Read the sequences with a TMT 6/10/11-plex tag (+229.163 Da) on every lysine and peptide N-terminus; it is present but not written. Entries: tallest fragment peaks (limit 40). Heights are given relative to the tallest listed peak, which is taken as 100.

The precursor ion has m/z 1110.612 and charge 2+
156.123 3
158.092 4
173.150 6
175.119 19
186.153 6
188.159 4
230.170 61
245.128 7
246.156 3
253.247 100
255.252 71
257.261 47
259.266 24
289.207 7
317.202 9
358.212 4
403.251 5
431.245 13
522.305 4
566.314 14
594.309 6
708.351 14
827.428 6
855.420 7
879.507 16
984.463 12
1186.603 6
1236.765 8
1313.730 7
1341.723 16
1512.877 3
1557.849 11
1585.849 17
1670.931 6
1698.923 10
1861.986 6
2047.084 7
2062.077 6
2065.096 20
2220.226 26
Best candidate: SNYNFEKPFLYLAR
Estimated probability: 99%
Calculated mass: 2219.2145 Da
Matched intensity: 51%
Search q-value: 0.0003
Order not fixed by the main ion series: P8-F9
Peak identities:
175.119: y1
246.156: y2
522.305: y4
879.507: y7
1236.765: y8
1512.877: y10
317.202: b1
431.245: b2
594.309: b3
708.351: b4
855.420: b5
984.463: b6
1341.723: b7
1585.849: b9
1698.923: b10
1861.986: b11
158.092: y1-NH3
289.207: a1
403.251: a2
566.314: a3
827.428: a5
1313.730: a7
1557.849: a9
1670.931: a10
2220.226: parent
358.212: int(PFL)
230.170: tag ion

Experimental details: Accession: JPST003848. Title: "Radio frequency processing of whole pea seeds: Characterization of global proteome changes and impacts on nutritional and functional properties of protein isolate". Sample origin: Lathyrus oleraceus subsp. oleraceus. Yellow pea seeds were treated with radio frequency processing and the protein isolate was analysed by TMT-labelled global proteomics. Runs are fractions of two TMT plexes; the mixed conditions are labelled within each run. For digestion, trypsin was used. Instrument for these spectra: Q Exactive.